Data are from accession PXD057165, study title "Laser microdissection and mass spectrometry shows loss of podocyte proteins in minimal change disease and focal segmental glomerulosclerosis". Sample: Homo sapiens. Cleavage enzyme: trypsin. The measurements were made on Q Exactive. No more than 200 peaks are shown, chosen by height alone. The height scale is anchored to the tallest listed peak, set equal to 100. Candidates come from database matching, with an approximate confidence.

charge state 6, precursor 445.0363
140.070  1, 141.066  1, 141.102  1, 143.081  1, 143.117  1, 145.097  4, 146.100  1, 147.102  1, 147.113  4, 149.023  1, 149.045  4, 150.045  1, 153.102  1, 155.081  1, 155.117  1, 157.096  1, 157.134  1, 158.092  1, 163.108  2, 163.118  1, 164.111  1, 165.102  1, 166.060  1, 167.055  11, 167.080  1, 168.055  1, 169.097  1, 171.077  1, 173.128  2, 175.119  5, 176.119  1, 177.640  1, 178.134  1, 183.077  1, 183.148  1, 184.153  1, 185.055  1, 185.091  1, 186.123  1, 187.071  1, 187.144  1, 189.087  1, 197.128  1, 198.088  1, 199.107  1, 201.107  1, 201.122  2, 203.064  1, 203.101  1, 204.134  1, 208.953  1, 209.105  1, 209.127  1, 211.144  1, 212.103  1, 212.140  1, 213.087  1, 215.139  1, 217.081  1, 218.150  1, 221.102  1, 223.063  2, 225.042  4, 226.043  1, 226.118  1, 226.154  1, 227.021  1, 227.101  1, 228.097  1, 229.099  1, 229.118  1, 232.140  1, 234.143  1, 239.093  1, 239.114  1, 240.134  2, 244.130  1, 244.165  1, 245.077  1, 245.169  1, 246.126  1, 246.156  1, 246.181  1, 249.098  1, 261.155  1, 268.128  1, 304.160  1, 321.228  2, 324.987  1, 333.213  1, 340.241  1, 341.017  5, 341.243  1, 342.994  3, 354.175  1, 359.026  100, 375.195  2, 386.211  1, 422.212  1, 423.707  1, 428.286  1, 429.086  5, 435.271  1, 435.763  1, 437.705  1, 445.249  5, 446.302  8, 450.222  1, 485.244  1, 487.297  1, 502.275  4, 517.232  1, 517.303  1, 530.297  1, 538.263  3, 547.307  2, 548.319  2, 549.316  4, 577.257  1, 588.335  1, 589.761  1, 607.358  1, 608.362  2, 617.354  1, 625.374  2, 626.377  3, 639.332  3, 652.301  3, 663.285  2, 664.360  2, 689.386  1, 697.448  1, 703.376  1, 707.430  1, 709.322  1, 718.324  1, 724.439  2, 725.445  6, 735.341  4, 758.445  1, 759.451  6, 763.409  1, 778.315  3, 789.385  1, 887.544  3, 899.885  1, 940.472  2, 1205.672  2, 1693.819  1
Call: C(+57.02)LHHTEGPHC(+57.02)AHC(+57.02)KPGFHGQAAR (prob. 60%) or anything else (prob. 40%)
Assigned peaks: 175.119 y1 | 502.275 y5 | 639.332 y6 | 940.472 y9 | 246.126 a2 | 246.156 y2 | 158.092 y1-NH3 | 422.212 y8²⁺ | 485.244 y5-NH3